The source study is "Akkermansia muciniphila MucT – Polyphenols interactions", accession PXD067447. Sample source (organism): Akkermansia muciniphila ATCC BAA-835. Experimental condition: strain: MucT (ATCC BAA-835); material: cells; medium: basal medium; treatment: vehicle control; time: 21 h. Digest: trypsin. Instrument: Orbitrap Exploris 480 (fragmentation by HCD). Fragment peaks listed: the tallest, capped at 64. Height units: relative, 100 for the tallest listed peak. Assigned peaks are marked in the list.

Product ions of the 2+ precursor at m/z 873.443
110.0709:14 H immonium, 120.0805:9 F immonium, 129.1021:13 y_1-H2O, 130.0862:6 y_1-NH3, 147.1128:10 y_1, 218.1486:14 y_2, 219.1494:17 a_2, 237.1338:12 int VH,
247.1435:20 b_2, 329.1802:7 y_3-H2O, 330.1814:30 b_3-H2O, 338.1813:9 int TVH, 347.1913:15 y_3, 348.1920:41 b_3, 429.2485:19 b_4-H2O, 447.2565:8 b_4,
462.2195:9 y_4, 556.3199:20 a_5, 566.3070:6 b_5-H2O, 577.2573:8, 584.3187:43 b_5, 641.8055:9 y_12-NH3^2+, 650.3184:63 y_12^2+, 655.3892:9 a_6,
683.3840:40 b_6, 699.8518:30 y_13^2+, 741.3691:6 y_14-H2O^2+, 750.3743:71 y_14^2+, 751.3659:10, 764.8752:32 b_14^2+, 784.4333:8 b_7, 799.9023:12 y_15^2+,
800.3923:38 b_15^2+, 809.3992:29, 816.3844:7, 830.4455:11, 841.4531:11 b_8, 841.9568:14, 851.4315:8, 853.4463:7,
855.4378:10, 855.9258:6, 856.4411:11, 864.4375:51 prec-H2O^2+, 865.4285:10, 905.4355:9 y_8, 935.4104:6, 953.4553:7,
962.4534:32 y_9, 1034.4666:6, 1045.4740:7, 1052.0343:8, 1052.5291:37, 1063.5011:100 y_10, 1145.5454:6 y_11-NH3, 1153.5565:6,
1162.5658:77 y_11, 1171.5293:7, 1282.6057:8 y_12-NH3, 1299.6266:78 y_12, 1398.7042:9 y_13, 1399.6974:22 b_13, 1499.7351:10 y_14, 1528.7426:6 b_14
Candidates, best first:
- FVTVHVTGGRTEDEAK: confident
Mods: none | Calculated mass: 1744.8744 Da | Bonds covered: 12 of 15 | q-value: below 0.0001 | Species: Akkermansia muciniphila | Observed mass: 1744.871 Da | Order not fixed by the main ion series: G9-E12